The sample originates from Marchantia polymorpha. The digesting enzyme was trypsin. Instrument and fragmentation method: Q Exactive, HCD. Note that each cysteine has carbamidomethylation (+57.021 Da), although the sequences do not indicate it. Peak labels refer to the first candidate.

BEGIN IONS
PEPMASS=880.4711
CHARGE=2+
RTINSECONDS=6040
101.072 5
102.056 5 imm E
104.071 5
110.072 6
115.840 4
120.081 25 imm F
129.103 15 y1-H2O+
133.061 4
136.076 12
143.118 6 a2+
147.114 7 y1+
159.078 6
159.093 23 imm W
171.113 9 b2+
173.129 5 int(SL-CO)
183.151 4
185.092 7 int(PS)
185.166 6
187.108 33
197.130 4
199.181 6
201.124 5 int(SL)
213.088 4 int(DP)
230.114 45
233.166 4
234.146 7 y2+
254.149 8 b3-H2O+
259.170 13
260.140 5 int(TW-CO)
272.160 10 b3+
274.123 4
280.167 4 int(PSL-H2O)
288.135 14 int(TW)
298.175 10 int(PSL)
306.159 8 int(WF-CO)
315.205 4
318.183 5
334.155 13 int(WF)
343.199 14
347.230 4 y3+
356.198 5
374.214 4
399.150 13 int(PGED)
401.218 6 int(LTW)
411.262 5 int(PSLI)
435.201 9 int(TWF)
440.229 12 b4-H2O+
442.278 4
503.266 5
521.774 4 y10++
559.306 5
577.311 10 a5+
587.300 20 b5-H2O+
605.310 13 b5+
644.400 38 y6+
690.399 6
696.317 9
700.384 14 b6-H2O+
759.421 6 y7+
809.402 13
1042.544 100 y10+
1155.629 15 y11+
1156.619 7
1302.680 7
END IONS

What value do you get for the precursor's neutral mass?
Evaluating 2 × (m/z − 1.00728) gives 1758.928 Da.

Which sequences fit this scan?
#1 GLTWFIPGEDPSLISK | 0.99

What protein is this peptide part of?
AAA+ ATPase domain-containing protein (AXG93_2090s1200, A0A176W9Q2), residues 529 to 544.

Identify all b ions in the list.
b2, b3 and b5.

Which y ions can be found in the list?
y1, y2, y3, y6, y7, y10 and y11.